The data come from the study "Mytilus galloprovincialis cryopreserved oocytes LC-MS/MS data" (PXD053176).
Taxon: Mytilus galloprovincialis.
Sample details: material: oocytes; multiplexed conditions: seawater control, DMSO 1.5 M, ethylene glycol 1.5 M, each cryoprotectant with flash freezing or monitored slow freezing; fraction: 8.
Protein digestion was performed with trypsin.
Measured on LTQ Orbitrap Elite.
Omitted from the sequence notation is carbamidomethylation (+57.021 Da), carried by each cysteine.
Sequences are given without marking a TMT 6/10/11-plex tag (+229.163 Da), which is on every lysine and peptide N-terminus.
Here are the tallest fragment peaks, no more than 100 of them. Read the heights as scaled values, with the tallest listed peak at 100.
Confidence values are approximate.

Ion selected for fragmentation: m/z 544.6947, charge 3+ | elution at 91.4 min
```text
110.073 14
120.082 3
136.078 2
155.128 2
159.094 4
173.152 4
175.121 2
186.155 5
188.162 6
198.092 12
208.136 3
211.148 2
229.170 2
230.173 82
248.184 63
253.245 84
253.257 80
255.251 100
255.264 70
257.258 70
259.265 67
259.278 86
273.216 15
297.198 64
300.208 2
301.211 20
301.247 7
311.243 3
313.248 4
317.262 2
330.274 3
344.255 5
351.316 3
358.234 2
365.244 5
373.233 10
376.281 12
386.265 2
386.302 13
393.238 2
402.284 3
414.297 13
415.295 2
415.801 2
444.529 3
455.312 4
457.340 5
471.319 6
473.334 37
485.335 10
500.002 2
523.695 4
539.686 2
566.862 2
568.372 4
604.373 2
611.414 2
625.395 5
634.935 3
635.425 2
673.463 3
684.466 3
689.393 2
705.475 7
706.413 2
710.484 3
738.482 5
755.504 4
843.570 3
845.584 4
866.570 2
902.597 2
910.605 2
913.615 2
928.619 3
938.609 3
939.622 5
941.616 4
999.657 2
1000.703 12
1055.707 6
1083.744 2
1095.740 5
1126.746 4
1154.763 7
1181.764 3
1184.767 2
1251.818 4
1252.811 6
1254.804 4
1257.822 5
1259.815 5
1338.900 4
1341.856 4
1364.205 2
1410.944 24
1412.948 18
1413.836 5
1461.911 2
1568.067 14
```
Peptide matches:
* ALAM[+15.9949]GLKPK, 90%
Precursor error: +12.9 ppm; Explained intensity: 20%; Source protein: acetyl-CoA C-acyltransferase (MGAL_10B049419, A0A8B6C1E9); Protein positions: 82-90; Taxon: Mytilus galloprovincialis; Neutral mass: 1631.062 Da; Order taken from the database: none
Peak identities: 230.173 [intact tag], 473.334 [y2], 301.211 [b1], 273.216 [a1], 386.302 [a2], 414.297 [b2], 1000.703 [y5], 376.281 [y1], 485.335 [b3], 625.395 [b5-CH4SO], 738.482 [b6-CH4SO], 1095.740 [b7-CH4SO], 457.340 [a3], 568.372 [b4-CH4SO], 1083.744 [y6-CH4SO], 415.801 [y3++], 689.393 [b5]